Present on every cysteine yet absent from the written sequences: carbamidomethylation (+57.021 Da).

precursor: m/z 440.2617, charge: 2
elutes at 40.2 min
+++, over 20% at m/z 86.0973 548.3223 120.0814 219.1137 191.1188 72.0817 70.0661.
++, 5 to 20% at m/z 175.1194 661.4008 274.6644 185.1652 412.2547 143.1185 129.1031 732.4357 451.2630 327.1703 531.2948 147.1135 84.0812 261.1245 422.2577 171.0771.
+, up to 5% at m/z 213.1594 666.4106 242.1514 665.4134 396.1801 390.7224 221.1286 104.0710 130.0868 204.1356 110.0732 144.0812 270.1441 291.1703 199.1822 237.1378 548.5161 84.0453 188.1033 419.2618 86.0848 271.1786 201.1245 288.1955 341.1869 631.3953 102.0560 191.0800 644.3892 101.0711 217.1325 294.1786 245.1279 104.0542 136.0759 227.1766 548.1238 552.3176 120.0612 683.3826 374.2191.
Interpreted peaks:
y1 175.1194
y3 451.2630
y4 548.3223
y4^2 274.6644
y5 661.4008
y6 732.4357
b2 219.1137
y2-NH3 271.1786
y4-NH3 531.2948
y5-NH3 644.3892
a2 191.1188
int PY 261.1245
imm(P) 70.0661
imm(L/I) 86.0973
imm(F) 120.0814
imm(Y) 136.0759
Sequence: FALPYIR (0.98)
Mods: none
Molecular formula: C44H66N10O9
Monoisotopic mass: 878.5014 Da
Intensity explained: 66%
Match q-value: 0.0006
From protein: Uroporphyrinogen decarboxylase (UROD, P06132)
Protein positions: 232-238
Residues the ladder does not order: Y5-I6

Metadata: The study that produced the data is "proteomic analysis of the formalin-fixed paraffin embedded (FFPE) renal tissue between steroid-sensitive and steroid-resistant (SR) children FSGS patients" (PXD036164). Taxon: Homo sapiens. FFPE sections deparaffinized (xylene, ethanol series), lysed/reduced/alkylated at 99°C, trypsin digested, C18 desalted; EASY-nLC 1200 C18 75 min gradient on Q Exactive HF-X, DDA, HCD. The sample: material: kidney biopsy, formalin-fixed paraffin-embedded; clinical group: focal segmental glomerulosclerosis (children). The proteins had been digested by trypsin. Dissociation method: HCD.